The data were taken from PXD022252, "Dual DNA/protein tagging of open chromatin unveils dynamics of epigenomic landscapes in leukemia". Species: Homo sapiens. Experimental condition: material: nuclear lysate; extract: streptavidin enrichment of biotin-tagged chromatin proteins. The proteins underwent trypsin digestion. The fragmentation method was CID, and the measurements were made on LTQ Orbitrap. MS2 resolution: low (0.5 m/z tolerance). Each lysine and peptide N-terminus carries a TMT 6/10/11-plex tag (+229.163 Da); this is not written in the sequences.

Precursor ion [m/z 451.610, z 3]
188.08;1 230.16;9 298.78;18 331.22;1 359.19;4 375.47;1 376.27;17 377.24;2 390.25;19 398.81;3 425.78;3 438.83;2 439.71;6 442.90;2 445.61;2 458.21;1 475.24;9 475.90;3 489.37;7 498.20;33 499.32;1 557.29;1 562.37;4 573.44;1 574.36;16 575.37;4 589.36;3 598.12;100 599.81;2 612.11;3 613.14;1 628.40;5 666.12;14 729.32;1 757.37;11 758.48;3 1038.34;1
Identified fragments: y1 = 376.27, y2 = 475.24, y3 = 574.36, y5 2+ = 398.81, y7 2+ = 498.20, b3 = 557.29, b4 = 628.40, y1 isotope = 377.24, y3 isotope = 575.37
Suggested sequence: EVVAEVVK + a sodium ion in place of a proton (+21.982 Da) (site open) [probable]
Protein's organism: Homo sapiens